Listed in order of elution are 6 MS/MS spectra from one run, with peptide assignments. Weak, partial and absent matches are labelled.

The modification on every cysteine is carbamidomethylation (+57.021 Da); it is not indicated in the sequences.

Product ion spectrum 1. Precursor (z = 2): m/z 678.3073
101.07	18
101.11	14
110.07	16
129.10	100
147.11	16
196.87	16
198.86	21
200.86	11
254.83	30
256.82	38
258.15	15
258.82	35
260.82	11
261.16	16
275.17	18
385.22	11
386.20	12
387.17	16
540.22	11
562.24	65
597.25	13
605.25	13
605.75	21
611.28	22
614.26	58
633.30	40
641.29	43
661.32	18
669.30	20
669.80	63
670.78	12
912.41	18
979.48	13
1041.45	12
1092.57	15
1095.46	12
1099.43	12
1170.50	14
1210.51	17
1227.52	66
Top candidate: KGEESVEQGENK with a sodium ion in place of a proton (+21.982 Da) (unlocalised)
ID confidence: strong, 90%
Organism: Candida albicans
Ions assigned: 147.11 is y1, 261.16 is y2, 912.41 is y8, 1041.45 is y9, 1170.50 is y10, 1227.52 is y11, 614.26 is y11(2+), 1095.46 is b10, 605.25 is b11(2+), 129.10 is y1-18, 605.75 is y11-17(2+), 101.11 is a1, 669.30 is prec-18(2+), 669.80 is prec-17(2+), 101.07 is Imm-Q

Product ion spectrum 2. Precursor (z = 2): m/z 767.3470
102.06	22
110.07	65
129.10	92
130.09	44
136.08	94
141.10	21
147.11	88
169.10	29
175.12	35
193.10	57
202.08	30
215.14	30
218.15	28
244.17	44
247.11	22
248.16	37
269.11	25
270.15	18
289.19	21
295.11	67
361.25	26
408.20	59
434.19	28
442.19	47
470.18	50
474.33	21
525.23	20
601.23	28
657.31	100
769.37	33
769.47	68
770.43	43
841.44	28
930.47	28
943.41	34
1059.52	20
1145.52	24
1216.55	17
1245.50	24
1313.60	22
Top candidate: GYPATTPEGAYDAAK with a sodium ion in place of a proton (+21.982 Da) (unlocalised)
ID confidence: strong, 90%
Organism: Candida albicans
Ions assigned: 147.11 is y1, 218.15 is y2, 289.19 is y3, 943.41 is y9, 1145.52 is y11, 1216.55 is y12, 1313.60 is y13, 657.31 is y13(2+), 1245.50 is b12, 129.10 is y1-18, 130.09 is y1-17, 193.10 is a2, 270.15 is int PAT, 102.06 is Imm-E, 136.08 is Imm-Y

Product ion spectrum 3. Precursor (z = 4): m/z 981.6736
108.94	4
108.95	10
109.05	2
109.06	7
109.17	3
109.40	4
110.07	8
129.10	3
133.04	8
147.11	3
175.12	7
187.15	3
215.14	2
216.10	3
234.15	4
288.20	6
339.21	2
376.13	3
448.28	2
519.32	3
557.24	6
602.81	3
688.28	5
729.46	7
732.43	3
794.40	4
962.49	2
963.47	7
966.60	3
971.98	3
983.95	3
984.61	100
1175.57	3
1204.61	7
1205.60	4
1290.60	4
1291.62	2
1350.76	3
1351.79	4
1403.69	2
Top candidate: NTCPTCHGAGQTTHVMGGFHMSSTCPSCQGAGVTISK picked at isotope +2
ID confidence: very weak, 30%
Not ruled out: NTCPTCHGAGQ(+0.98)TTHVMGGFHMSSTCPSCQGAGVTISK picked at isotope +1 [very weak, 25%]; something unlisted [weak, 45%]
Ions assigned (first sequence): 147.11 is y1, 234.15 is y2, 448.28 is y4, 732.43 is y8, 1204.61 is y12, 602.81 is y12(2+), 216.10 is b2, 376.13 is b3, 129.10 is y1-18, 110.07 is Imm-H, 133.04 is Imm-C(cam)

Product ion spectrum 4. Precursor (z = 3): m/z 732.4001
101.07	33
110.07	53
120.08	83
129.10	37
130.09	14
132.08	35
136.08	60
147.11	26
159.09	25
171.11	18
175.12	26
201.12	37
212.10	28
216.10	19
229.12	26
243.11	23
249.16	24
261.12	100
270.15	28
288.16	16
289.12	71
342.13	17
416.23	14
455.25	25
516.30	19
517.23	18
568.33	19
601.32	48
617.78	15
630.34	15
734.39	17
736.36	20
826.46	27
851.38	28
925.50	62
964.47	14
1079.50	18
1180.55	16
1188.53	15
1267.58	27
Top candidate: SSIIANNGSIQALPNIPDEIK picked at isotope +1
ID confidence: weak, 55%
Not ruled out: something unlisted [weak, 45%]
Ions assigned: 147.11 is y1, 601.32 is y5, 925.50 is y8, 288.16 is b3, 129.10 is y1-18, 130.09 is y1-17, 270.15 is b3-18, 101.07 is Imm-Q

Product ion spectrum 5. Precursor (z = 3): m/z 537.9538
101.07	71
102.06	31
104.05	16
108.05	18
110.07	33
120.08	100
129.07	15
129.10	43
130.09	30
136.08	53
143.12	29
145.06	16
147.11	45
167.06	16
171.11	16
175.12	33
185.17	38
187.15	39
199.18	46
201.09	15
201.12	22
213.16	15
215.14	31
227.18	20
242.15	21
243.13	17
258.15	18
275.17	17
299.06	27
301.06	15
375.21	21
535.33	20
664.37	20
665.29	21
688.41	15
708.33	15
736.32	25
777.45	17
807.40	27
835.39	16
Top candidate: GSQAAVEAVIEFLQK and a sodium ion in place of a proton (+21.982 Da), position not fixed by the fragments
ID confidence: strong, 90%
Organism: Candida albicans
Ions assigned: 147.11 is y1, 275.17 is y2, 535.33 is y4, 664.37 is y5, 777.45 is y6, 145.06 is b2, 665.29 is b7, 736.32 is b8, 835.39 is b9, 129.10 is y1-18, 130.09 is y1-17, 258.15 is y2-17, 708.33 is a8, 807.40 is a9, 242.15 is int AAV, 101.07 is Imm-Q, 102.06 is Imm-E, 120.08 is Imm-F

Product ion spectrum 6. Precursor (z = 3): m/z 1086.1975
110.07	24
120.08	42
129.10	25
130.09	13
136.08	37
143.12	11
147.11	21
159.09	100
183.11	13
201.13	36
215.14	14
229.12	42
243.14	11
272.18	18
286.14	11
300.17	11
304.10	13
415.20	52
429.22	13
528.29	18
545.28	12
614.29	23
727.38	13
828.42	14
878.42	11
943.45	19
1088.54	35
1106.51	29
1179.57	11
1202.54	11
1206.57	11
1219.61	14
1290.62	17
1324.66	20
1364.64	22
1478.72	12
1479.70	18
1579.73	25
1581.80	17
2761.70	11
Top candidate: VEWILSDLACSSNSITSTALYDTLGHDASK picked at isotope +2
ID confidence: strong, 85%
Not ruled out: something unlisted [very weak, 15%]
Bond coverage: 13 of 29
Organism: Candida albicans
Ions assigned: 147.11 is y1, 614.29 is y6, 727.38 is y7, 828.42 is y8, 943.45 is y9, 1106.51 is y10, 1219.61 is y11, 1290.62 is y12, 1478.72 is y14, 1206.57 is y23(2+), 229.12 is b2, 415.20 is b3, 528.29 is b4, 129.10 is y1-18, 130.09 is y1-17, 201.13 is a2, 215.14 is int IT, 272.18 is int WI-28, 300.17 is int WI, 429.22 is int EWI, 110.07 is Imm-H, 136.08 is Imm-Y, 159.09 is Imm-W

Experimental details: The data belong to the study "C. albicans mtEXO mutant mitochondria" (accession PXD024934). Taxon: Candida albicans. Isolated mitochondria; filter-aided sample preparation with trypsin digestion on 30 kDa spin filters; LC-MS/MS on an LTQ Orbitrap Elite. Sample conditions: material: isolated mitochondria; extract: FASP trypsin digest. Protein cleavage by trypsin. The fragmentation method was HCD, and the measurements were made on LTQ Orbitrap Elite.